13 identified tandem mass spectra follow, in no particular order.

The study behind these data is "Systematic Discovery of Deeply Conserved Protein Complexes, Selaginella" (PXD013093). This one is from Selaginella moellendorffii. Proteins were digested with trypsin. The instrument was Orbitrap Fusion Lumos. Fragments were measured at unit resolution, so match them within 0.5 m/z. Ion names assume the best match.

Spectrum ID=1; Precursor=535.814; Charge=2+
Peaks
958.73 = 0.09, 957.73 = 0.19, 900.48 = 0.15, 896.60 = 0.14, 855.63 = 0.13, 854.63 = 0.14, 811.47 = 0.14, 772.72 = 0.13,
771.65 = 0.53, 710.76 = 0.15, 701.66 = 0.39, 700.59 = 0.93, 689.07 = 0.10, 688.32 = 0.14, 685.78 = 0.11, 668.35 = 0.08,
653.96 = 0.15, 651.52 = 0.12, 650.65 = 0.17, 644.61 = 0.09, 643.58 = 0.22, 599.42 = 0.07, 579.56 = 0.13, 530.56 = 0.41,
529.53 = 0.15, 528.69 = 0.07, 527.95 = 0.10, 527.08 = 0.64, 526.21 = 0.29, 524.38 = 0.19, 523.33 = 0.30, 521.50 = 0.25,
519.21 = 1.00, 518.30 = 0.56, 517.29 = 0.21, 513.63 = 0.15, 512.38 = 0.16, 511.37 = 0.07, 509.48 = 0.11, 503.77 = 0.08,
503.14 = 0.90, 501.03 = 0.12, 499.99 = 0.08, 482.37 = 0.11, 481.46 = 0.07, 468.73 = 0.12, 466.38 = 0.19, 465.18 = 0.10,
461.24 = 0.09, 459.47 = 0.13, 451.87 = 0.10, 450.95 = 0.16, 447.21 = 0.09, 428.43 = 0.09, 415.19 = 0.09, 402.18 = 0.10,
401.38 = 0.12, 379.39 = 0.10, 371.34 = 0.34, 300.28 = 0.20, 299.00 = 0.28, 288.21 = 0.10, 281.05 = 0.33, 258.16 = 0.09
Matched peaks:
ion	m/z
y(6)	700.59
p-H2O++	527.08
y(7)	771.65
y(4)	530.56
y(6) M+1	701.66
b(4)	371.34
y(5)	643.58
b(3)	300.28
y(9)	957.73
y(8)++	450.95
b(9)	896.60
y(7) M+1	772.72
y(3)	401.38
y(2)	288.21
y(9) M+1	958.73
y(5) M+1	644.61
b(5)	428.43
Shortlist:
1. LGEAGLELLR - confident, 99%
Intensity explained: 36%

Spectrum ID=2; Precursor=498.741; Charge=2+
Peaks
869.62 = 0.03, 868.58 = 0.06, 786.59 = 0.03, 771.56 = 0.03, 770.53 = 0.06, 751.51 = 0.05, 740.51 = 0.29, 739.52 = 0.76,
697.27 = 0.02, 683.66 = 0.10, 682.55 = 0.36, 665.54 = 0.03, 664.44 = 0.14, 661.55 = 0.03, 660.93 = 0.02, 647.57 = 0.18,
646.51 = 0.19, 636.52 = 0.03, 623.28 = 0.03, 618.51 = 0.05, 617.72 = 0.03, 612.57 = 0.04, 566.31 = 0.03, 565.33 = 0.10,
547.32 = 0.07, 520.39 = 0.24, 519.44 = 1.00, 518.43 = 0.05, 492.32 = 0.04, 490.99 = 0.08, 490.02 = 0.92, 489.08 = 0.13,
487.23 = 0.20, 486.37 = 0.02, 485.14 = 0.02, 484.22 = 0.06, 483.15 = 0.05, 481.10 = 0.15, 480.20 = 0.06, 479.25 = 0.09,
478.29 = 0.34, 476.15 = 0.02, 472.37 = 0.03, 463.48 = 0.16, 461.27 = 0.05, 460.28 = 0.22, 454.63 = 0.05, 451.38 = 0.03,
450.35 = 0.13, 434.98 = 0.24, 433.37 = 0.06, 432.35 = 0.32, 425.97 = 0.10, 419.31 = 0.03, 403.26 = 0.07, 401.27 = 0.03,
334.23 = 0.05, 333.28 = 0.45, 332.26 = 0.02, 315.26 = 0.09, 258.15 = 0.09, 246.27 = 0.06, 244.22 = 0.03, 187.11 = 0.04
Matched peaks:
ion	m/z
y(5)	519.44
p-H2O++	490.02
y(7)	739.52
y(3)	333.28
y(6)	682.55
b(5)	478.29
y(4)	432.35
y(7) M+1	740.51
y(5) M+1	520.39
y(8)++	434.98
b(5)-H2O	460.28
y(9)++	463.48
b(7)	664.44
a(5)	450.35
b(6)	565.33
y(8)-H2O++	425.97
y(6) M+1	683.66
b(4)	315.26
b(5) M+1	479.25
b(3)	258.15
b(6)-H2O	547.32
y(2)	246.27
y(8)	868.58
y(4) M+1	433.37
b(5)-H2O M+1	461.27
b(8)	751.51
b(6) M+1	566.31
b(7) M+1	665.54
y(8) M+1	869.62
Shortlist:
1. AGEGYSVSAR - confident, 99%
Intensity explained: 76%

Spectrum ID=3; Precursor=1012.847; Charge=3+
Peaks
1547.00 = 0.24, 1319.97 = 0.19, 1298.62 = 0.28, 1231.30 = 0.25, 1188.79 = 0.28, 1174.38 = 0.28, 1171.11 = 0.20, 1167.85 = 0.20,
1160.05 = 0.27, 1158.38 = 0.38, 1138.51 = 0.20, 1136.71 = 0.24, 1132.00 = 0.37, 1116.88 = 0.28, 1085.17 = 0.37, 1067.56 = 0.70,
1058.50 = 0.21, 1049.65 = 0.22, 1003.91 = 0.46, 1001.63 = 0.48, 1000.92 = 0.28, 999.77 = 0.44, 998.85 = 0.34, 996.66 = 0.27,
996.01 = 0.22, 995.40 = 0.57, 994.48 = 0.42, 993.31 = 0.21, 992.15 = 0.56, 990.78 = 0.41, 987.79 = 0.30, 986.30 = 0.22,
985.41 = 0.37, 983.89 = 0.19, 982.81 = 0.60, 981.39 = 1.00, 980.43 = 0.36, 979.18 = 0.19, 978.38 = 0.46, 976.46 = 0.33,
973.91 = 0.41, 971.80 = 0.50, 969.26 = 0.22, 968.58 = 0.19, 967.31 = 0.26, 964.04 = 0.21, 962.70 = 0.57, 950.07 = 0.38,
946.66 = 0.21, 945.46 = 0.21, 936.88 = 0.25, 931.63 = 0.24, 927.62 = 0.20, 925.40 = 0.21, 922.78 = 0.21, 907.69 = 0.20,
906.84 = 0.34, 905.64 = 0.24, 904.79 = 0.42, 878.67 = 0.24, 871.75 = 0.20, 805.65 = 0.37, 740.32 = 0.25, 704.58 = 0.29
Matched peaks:
ion	m/z
y(11)	1003.91
y(10)	904.79
b(10)-H2O	990.78
y(9)	805.65
y(12)	1132.00
y(8)	704.58
b(22)++	1116.88
y(13) or b(12)-H2O	1188.79
y(10) M+1	905.64
b(18)++	925.40
b(21)-H2O++	1058.50
b(9)	871.75
b(13)	1319.97
Shortlist:
1. VEGEQGSAIHVVLQDANTGQVVTTGAEAGAK - fairly confident, 90%
Intensity explained: 19%

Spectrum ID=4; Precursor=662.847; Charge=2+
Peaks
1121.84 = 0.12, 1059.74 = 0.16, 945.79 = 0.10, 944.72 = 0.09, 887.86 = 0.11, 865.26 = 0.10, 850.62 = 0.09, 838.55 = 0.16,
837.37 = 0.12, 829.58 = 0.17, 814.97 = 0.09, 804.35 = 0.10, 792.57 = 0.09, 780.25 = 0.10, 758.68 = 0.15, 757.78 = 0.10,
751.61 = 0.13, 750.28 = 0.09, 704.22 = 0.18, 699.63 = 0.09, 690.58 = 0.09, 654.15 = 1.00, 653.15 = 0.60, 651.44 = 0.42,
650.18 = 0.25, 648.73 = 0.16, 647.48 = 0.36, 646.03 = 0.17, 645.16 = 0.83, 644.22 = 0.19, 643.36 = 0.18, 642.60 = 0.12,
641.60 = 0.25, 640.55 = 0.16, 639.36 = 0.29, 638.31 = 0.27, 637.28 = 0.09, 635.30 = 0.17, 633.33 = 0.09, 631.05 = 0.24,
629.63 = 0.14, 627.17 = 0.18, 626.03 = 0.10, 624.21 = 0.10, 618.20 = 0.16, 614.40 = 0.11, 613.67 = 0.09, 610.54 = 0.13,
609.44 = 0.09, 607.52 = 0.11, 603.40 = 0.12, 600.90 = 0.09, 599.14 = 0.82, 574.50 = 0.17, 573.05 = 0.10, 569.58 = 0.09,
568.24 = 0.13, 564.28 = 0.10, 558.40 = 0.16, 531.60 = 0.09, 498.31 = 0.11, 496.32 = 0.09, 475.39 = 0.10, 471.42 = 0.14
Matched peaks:
ion	m/z
p-H2O++	654.15
y(12)++	599.14
b(7)	638.31
y(6)	574.50
y(9)	829.58
y(11)	1059.74
y(8)	758.68
y(5)	475.39
b(5)	496.32
b(9)	850.62
y(10)	944.72
Shortlist:
1. AGHDDAAIVTGIGK - confident, 99%
Intensity explained: 26%

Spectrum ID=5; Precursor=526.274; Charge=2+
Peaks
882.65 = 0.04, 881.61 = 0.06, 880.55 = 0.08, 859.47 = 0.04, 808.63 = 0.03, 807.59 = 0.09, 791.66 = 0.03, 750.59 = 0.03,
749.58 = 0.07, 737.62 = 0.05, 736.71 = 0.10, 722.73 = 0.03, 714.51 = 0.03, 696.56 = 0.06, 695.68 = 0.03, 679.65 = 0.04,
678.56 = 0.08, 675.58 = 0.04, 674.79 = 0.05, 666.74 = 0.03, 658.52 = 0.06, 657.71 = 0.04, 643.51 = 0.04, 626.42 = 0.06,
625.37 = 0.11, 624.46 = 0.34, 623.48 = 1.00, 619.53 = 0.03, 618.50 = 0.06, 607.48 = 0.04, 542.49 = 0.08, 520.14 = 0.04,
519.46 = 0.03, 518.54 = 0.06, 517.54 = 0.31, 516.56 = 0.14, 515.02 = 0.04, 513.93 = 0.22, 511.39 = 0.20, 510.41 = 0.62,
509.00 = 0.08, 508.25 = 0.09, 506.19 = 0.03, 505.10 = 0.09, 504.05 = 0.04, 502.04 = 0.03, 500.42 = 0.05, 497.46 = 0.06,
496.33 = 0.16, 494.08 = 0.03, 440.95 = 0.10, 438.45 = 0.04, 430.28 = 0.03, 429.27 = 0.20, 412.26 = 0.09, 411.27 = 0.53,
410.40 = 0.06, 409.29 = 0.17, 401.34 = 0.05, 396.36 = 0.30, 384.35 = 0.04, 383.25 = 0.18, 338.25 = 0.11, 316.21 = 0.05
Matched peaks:
ion	m/z
y(5)	623.48
y(4)	510.41
b(4)-H2O	411.27
y(5) M+1	624.46
p-H2O++	517.54
y(4) M+1	511.39
b(4)	429.27
y(3)	409.29
y(2)	338.25
b(4)-H2O M+1	412.26
y(7)	807.59
b(5)	542.49
y(3) M+1	410.40
b(7)-H2O	696.56
a(4)	401.34
b(3)	316.21
b(8)-H2O	859.47
b(6)	643.51
b(7)	714.51
y(7) M+1	808.63
b(4) M+1	430.28
Shortlist:
1. EDAIITAYR - confident, 99%
Intensity explained: 58%

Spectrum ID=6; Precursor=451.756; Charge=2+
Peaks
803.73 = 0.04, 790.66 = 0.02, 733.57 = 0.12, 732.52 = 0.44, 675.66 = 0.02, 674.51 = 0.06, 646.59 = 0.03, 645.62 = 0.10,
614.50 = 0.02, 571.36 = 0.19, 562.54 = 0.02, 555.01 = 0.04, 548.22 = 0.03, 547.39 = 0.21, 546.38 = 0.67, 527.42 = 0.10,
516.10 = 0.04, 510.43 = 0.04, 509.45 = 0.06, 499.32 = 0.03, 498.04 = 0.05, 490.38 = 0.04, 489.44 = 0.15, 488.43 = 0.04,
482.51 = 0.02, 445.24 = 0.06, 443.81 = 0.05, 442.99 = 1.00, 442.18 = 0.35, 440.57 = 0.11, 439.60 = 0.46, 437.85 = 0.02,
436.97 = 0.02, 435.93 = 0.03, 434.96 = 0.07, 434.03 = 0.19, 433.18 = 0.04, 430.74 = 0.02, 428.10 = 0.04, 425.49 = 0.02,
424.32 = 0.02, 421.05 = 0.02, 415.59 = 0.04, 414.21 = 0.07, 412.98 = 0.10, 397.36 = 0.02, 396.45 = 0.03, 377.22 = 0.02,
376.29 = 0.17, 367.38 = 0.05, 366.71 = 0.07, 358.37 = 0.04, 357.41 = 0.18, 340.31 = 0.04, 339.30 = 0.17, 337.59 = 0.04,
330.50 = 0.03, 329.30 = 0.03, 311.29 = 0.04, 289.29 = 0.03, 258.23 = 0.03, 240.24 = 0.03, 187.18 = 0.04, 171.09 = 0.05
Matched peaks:
ion	m/z
p-H2O++	442.99
y(5)	546.38
y(7)	732.52
y(5) M+1	547.39
b(4)	357.41
b(4)-H2O	339.30
y(3)	376.29
y(4)	489.44
y(7) M+1	733.57
b(6)	527.42
y(6)	645.62
b(6)-H2O	509.45
y(4) M+1	490.38
b(3)-H2O	240.24
b(3)	258.23
a(4)	329.30
y(6) M+1	646.59
y(2)	289.29
b(7)	614.50
y(3) M+1	377.22
Shortlist:
1. VASVGISNR - confident, 99%
Intensity explained: 56%

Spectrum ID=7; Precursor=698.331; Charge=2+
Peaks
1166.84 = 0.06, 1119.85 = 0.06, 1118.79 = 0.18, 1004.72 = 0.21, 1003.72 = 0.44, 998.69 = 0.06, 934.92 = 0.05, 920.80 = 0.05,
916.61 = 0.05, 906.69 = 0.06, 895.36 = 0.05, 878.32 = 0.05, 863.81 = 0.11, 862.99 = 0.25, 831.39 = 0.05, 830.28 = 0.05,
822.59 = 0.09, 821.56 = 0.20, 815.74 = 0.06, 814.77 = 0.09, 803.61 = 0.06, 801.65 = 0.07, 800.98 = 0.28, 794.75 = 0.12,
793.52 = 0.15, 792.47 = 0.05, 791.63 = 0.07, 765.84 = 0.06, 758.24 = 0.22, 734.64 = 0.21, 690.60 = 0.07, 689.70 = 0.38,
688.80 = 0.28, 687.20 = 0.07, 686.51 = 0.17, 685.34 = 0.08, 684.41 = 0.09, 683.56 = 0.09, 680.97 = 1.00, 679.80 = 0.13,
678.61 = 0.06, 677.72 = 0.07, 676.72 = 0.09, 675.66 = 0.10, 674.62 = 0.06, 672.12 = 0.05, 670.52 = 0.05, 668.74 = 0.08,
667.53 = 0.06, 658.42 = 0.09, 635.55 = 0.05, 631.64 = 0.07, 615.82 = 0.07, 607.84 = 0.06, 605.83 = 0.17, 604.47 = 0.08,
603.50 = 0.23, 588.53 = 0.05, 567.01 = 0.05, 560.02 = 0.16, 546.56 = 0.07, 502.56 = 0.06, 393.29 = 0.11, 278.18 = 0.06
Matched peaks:
ion	m/z
y(9)	1003.72
p-H2O++	689.70
y(5)	603.50
y(9) M+1	1004.72
y(10)	1118.79
y(6)-H2O	686.51
y(10)++	560.02
b(7)	793.52
b(3)	393.29
y(5) M+1	604.47
y(7)	791.63
b(2)	278.18
y(8)	906.69
y(9)++	502.56
y(10) M+1	1119.85
Shortlist:
1. YNDPDSTPAFLR - fairly confident, 90%
Intensity explained: 31%

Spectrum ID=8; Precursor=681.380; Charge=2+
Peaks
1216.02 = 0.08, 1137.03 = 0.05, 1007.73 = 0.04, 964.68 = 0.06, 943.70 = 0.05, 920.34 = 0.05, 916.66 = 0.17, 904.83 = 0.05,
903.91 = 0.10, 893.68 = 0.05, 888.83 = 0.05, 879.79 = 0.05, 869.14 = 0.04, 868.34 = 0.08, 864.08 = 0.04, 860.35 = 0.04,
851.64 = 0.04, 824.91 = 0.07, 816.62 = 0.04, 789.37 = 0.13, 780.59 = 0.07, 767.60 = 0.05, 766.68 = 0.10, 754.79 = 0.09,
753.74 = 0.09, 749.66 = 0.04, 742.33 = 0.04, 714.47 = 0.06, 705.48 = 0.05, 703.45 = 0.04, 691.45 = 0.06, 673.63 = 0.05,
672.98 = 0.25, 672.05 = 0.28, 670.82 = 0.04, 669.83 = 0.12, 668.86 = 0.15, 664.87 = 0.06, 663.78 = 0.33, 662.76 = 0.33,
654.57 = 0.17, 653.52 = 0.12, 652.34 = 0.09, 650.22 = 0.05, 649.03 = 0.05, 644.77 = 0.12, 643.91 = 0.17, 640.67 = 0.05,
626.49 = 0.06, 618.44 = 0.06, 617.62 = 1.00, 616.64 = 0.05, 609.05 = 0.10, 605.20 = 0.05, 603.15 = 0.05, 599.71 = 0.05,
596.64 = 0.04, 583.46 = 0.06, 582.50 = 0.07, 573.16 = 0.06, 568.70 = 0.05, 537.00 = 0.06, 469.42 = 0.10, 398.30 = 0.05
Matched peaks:
ion	m/z
y(11)++	617.62
y(6)	653.52
y(7)	766.68
y(4)	469.42
b(8)	780.59
y(5)	582.50
b(7)-H2O	691.45
b(10)	964.68
y(7) M+1	767.60
y(8)	879.79
y(3)	398.30
b(9)	893.68
y(9)	1007.73
y(7)-NH3	749.66
Shortlist:
1. GAPEQILALAHNK - confident, 99%
Intensity explained: 30%

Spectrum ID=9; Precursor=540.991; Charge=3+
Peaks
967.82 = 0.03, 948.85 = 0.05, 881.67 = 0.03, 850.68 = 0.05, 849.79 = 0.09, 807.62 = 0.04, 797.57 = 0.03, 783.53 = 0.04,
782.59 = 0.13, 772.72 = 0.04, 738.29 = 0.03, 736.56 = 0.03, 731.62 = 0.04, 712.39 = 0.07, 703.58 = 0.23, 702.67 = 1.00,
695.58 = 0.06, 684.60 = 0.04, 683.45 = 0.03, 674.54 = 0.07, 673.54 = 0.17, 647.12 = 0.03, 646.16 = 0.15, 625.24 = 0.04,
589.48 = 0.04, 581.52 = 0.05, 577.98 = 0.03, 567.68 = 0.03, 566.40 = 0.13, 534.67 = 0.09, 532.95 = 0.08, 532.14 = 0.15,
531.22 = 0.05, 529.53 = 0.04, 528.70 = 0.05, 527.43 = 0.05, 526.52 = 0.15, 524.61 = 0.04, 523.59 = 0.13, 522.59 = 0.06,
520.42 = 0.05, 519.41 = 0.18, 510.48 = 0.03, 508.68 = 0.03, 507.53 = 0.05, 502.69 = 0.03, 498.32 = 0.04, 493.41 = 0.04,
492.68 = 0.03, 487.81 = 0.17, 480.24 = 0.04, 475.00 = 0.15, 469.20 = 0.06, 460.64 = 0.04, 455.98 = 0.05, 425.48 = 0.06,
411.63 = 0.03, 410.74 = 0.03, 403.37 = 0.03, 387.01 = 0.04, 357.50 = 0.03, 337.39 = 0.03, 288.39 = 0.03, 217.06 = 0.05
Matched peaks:
ion	m/z
y(6)	673.54
b(10)++	475.00
y(5)	526.52
b(9)	849.79
y(6) M+1	674.54
b(10)	948.85
b(9) M+1	850.68
y(5) M+1	527.43
y(7)	772.72
b(8)	736.56
Shortlist:
1. TPLRPGGGIVFGPKPK - confident, 99%
Intensity explained: 17% | Protein match: Large ribosomal subunit protein uL4c (SELMODRAFT_57647, D8R4X0) | Species: Selaginella moellendorffii

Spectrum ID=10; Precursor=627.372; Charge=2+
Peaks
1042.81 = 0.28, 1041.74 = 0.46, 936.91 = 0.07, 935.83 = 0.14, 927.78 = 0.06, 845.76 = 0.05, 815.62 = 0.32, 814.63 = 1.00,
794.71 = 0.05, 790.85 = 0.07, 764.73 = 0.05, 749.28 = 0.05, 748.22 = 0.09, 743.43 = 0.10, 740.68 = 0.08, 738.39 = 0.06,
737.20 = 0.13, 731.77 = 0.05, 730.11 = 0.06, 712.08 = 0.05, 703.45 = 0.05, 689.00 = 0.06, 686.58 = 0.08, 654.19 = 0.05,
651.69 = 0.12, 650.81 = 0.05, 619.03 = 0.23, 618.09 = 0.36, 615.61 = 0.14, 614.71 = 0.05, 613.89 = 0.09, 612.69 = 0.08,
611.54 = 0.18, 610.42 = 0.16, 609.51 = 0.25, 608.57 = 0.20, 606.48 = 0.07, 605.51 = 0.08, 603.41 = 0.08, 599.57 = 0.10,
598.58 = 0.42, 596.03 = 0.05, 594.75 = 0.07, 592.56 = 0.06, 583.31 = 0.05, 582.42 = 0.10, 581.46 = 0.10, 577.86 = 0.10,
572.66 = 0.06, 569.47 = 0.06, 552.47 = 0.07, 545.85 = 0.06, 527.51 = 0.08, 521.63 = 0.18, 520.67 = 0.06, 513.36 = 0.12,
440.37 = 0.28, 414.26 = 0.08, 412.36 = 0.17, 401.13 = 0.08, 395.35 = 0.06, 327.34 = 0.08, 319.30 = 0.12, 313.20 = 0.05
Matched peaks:
ion	m/z
y(7)	814.63
y(10)	1041.74
p-H2O++	618.09
y(7) M+1	815.62
b(5)	440.37
y(10) M+1	1042.81
b(6)-H2O	608.57
y(6)-NH3	611.54
y(10)++	521.63
a(5)	412.36
b(9)	935.83
y(3)	319.30
y(6)-NH3 M+1	612.69
b(4)	327.34
b(9) M+1	936.91
y(8)	927.78
Shortlist:
1. VLGGLWPLVSGR - fairly confident, 90%
Intensity explained: 48%

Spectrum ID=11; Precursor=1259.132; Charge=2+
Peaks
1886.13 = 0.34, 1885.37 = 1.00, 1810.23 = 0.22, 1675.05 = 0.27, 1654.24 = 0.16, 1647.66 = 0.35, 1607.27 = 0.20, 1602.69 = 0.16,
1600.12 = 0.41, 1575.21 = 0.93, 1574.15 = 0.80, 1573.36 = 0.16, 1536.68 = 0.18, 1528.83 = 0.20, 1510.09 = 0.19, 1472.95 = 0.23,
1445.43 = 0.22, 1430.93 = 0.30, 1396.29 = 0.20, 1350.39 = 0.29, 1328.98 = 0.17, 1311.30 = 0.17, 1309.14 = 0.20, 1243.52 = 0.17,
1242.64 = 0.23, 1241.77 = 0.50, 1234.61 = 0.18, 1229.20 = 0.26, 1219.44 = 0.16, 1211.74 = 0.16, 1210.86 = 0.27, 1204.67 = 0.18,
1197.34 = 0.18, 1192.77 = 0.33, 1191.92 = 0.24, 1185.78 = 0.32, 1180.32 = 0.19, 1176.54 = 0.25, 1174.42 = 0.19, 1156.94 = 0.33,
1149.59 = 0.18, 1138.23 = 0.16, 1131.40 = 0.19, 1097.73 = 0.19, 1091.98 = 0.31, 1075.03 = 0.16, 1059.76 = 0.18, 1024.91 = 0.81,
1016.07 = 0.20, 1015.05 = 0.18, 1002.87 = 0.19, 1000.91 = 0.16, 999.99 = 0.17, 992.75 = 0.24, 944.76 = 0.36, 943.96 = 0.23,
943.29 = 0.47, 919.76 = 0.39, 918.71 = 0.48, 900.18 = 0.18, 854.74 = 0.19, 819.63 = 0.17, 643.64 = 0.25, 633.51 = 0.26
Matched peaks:
ion	m/z
y(17)	1885.37
y(14) M+1	1575.21
y(18)++	1024.91
y(14)	1574.15
b(11)	1241.77
y(8)	918.71
y(17)++	943.29
b(14)	1600.12
b(8)	944.76
y(15)	1675.05
b(5)	633.51
b(11) M+1	1242.64
b(16)	1810.23
Shortlist:
1. DQLIYPLTPAEETQPLTIDGM(+15.99)R - fairly confident, 90%
Intensity explained: 38%

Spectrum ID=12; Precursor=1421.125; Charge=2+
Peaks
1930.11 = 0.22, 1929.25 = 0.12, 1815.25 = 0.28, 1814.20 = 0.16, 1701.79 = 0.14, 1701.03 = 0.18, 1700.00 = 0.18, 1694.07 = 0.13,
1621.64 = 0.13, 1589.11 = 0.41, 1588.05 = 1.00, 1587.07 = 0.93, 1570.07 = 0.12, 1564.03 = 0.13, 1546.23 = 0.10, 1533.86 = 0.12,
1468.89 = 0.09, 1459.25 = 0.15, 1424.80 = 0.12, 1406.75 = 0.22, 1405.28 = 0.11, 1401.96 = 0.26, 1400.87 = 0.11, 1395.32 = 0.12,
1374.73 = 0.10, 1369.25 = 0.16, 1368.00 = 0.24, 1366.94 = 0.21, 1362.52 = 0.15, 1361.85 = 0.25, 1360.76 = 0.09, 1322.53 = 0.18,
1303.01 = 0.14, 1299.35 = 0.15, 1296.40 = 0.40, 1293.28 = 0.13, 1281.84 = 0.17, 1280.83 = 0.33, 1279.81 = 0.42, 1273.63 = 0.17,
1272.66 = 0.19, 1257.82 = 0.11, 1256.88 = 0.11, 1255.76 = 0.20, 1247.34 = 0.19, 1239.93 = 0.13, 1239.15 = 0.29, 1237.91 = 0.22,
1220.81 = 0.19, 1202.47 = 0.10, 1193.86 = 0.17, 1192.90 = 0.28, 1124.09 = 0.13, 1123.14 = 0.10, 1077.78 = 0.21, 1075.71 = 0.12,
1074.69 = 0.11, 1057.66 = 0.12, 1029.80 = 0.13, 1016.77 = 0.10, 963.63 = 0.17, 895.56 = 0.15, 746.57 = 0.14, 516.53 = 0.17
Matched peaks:
ion	m/z
y(15) M+1	1588.05
y(15)	1587.07
y(12)	1279.81
y(24)++	1296.40
y(12) M+1	1280.83
y(11)	1192.90
b(12)-NH3	1401.96
y(23)-H2O++ or b(11)-H2O	1237.91
y(10)	1077.78
y(13)	1366.94
b(11)	1255.76
y(16) M+1	1701.03
y(16)	1700.00
y(11) M+1	1193.86
y(5)	516.53
y(17)	1814.20
b(8)-H2O	895.56
y(7)	746.57
b(11) M+1	1256.88
b(12)-H2O	1400.87
Shortlist:
1. YSVGIDDYDNLYGSSDDTDMVAQVAK - fairly confident, 90%
Intensity explained: 46%

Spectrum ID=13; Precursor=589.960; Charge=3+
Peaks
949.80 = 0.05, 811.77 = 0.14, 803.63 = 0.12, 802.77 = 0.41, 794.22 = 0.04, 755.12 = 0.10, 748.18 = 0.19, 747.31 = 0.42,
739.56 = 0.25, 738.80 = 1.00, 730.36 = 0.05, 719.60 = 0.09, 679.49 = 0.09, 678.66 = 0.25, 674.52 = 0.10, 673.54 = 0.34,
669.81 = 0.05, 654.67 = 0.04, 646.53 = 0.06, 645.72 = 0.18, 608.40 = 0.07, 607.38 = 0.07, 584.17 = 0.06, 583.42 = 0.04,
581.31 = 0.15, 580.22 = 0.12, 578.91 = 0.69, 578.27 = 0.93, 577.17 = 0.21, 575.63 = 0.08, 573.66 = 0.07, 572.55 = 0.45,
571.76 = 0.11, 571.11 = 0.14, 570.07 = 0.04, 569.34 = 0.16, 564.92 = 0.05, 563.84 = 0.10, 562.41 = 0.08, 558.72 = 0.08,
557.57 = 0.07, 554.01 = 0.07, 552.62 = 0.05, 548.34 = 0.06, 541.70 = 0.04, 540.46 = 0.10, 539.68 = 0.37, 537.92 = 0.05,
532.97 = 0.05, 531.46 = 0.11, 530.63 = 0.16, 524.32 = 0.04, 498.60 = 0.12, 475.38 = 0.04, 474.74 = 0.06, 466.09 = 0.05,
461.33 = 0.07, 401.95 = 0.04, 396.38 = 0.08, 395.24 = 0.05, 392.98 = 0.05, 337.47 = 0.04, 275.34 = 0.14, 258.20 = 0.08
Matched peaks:
ion	m/z
y(10)++	572.55
y(13)++	747.31
y(7) or b(14)-H2O++	802.77
b(9)-H2O++	539.68
y(6)	673.54
y(12)++	678.66
b(11)-H2O++	645.72
b(14)++ or y(14)-H2O++	811.77
y(2)	275.34
y(13)+++	498.60
y(6) M+1	674.52
b(3)-NH3	396.38
b(2)-H2O or y(2)-NH3	258.20
b(5)-H2O	607.38
y(4)	461.33
b(3)-H2O	395.24
y(8)++	466.09
b(11)++	654.67
y(7)++	401.95
Shortlist:
1. QFHPDVNKEPDADKK - confident, 99%
Intensity explained: 35%